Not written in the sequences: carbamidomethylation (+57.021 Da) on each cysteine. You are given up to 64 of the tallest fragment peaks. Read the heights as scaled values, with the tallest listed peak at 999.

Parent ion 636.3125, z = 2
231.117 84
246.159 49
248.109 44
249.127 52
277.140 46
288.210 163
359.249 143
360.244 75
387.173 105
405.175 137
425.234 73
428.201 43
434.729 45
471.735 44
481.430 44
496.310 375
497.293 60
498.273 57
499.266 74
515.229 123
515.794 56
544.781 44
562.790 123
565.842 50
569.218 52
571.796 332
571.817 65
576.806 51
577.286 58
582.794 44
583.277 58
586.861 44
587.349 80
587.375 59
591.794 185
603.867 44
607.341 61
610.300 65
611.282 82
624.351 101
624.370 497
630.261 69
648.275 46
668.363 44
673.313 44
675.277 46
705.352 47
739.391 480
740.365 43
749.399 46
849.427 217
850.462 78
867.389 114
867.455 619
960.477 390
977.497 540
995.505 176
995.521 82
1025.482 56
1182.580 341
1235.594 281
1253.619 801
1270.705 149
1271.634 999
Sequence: EFQQDQHLRA (confident)
PTMs: none; Calculated mass: 1270.6054 Da; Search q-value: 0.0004; Protein's organism: Arabidopsis thaliana; Observed mass: 1270.610 Da; Termini: one end was not made by the enzyme; Order not fixed by the main ion series: none
Fragment annotation:
- 246.159: y_2
- 249.127: a_2
- 359.249: y_3
- 387.173: b_3-H2O
- 405.175: b_3
- 496.310: y_4
- 515.229: b_4-H2O
- 562.790: y_9-H2O(2+)
- 571.796: y_9(2+)
- 582.794: b_9-H2O(2+)
- 583.277: b_9-NH3(2+)
- 591.794: b_9(2+)
- 607.341: y_5-NH3
- 624.370: y_5
- 630.261: b_5-H2O
- 648.275: b_5
- 739.391: y_6
- 867.455: y_7
- 977.497: y_8-H2O
- 995.505: y_8
- 1182.580: b_9
- 1271.634: p

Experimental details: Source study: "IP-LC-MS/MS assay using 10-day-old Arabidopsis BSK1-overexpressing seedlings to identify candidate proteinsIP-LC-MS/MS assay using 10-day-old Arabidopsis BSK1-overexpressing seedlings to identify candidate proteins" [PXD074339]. Organism: Arabidopsis thaliana. Protein cleavage by trypsin. Spectra from timsTOF Pro, fragmentation method CID.